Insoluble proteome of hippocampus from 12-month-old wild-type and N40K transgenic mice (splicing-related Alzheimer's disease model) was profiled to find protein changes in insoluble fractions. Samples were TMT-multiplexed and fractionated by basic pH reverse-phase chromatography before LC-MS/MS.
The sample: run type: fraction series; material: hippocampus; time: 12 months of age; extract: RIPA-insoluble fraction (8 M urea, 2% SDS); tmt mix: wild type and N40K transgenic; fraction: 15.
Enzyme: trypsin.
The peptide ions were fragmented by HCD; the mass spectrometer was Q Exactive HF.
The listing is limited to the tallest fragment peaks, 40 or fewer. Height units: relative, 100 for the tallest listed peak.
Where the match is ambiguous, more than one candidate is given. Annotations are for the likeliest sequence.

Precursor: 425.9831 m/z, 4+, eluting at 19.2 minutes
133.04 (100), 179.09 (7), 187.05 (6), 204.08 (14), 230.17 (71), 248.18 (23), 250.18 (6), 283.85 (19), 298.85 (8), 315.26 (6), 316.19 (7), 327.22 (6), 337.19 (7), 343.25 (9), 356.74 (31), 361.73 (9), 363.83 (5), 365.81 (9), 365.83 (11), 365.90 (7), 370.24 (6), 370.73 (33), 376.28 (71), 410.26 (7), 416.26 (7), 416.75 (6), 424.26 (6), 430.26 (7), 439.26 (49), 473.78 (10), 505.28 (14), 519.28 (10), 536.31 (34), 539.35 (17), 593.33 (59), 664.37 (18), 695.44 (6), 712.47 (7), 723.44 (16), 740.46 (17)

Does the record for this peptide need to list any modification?
Yes, it carries a TMT 6/10/11-plex tag on the N-terminus, carbamidomethylation on C7, carbamidomethylation on C10 and a TMT 6/10/11-plex tag on K11.

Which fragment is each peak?
376.28	y1 +K[+229.1629]
536.31	y2 +C[+57.0215]
593.33	y3 +G
664.37	y4 +A
343.25	b1 +[+229.1629]-I
250.18	b2^2 +R
327.22	b4^2 +GP
740.46	b5 +S
370.73	b5^2
439.26	b6^2 +H
519.28	b7^2 +C[+57.0215]
539.35	b3-17
723.44	b5-17
361.73	b5-18^2
430.26	b6-18^2
315.26	a1
712.47	a5
133.04	imm. C(cam)
230.17	tag ion

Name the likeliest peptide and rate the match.
  [+229.1629]-IRGPSHC[+57.0215]AGC[+57.0215]K[+229.1629]	0.99